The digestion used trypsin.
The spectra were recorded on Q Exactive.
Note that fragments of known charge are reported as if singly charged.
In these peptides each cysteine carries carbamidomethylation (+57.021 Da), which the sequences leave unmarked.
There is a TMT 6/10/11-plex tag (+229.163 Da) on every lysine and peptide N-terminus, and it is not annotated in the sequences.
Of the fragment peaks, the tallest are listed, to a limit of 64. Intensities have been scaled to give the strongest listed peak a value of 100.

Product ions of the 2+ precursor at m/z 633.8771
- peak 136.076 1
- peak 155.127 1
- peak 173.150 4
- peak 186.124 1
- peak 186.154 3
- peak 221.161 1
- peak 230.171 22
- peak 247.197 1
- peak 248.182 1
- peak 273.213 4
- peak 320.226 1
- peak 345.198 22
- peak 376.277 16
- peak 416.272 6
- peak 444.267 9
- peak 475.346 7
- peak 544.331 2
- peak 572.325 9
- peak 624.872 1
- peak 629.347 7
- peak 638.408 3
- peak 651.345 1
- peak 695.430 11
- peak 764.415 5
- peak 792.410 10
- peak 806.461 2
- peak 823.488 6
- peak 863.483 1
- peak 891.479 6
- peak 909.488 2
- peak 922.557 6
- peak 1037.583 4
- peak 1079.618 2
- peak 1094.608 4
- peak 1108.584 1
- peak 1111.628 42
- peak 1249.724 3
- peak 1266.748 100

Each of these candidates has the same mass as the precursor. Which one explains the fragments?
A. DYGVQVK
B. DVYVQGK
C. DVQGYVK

C.

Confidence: 0.99
Assigned peaks:
* 136.076 = imm(Y)
* 230.171 = intact tag
* 345.198 = b1
* 376.277 = y1
* 416.272 = a2
* 444.267 = b2
* 475.346 = y2
* 544.331 = a3
* 572.325 = b3
* 624.872 = p-H2O^2+
* 629.347 = b4
* 638.408 = y3
* 695.430 = y4
* 764.415 = a5
* 792.410 = b5
* 806.461 = y5-NH3
* 823.488 = y5
* 863.483 = a6
* 891.479 = b6
* 922.557 = y6
* 1266.748 = p